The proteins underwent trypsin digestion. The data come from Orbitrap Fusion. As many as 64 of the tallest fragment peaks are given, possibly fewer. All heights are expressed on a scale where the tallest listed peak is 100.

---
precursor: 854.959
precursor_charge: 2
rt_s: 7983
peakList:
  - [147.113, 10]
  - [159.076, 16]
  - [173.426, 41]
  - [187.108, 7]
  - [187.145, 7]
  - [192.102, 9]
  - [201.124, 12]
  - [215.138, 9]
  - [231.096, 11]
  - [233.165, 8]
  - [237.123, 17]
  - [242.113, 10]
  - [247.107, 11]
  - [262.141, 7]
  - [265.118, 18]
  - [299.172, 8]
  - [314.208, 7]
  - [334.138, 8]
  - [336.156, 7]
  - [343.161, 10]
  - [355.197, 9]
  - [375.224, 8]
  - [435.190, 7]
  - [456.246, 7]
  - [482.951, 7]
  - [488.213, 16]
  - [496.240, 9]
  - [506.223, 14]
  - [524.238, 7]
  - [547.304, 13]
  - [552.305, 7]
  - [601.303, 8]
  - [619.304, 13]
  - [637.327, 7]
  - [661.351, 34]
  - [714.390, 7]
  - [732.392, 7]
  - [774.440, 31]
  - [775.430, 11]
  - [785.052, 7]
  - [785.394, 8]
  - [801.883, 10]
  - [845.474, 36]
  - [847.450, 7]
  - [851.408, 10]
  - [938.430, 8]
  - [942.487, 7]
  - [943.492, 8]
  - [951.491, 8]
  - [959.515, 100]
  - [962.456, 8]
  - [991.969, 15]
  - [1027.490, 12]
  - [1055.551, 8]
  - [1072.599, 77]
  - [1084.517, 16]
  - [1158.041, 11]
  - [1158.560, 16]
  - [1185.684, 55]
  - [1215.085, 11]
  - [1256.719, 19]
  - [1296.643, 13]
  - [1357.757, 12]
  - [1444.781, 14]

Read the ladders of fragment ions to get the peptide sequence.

In neutral form, the 2+ precursor at m/z 854.959 has a mass of 1707.903 Da.

y ions in order from the C-terminus, measured from water plus a proton (19.018):
y1 147.113: +128.095 = K
y2 262.141: +115.028 = D
y3 375.224: +113.083 = L/I
y5 547.304: +172.080 = maybe A + T; order not shown
y6 661.351: +114.047 = N
y7 774.440: +113.089 = L/I
y8 845.474: +71.034 = A
y9 959.515: +114.041 = N
y10 1072.599: +113.084 = L/I
y11 1185.684: +113.085 = L/I
y12 1256.719: +71.035 = A
y13 1357.757: +101.038 = T
What is left from the last y ion to MH+: 351.15 = a stretch of undetermined residues

b series | from N-terminus | start H+ (1.007):
b2 265.118: +264.111 = maybe T + Y; order not shown
b(n) 524.238: +259.120 = maybe C + R, or K + M; order not shown

From b 265.118, y 1357.757 and the neutral mass: 87.04 = S

These singly charged ions give only part of the sequence: <gap 264.111>STALLNALN<gap 172.080>LDK. Each L may be isoleucine.

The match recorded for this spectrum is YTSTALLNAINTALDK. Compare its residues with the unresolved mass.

YT accounts for the 264.111 gap (calc. 264.111).
TA accounts for the 172.080 gap (calc. 172.085).
Peptide mass: 1707.904 Da (calculated).

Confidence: 99%
Interpreted peaks:
- 147.113: y1
- 237.123: a2
- 247.107: b2-H2O
- 262.141: y2
- 265.118: b2
- 299.172: LNA internal
- 334.138: b3-H2O
- 375.224: y3
- 435.190: b4-H2O
- 496.240: a5
- 506.223: b5-H2O
- 524.238: b5
- 547.304: y5
- 619.304: b6-H2O
- 661.351: y6
- 714.390: y14-NH3++
- 732.392: b7-H2O
- 774.440: y7
- 845.474: y8
- 942.487: y9-NH3
- 943.492: y9-NH3 M+1
- 959.515: y9
- 1072.599: y10
- 1185.684: y11
- 1256.719: y12
- 1357.757: y13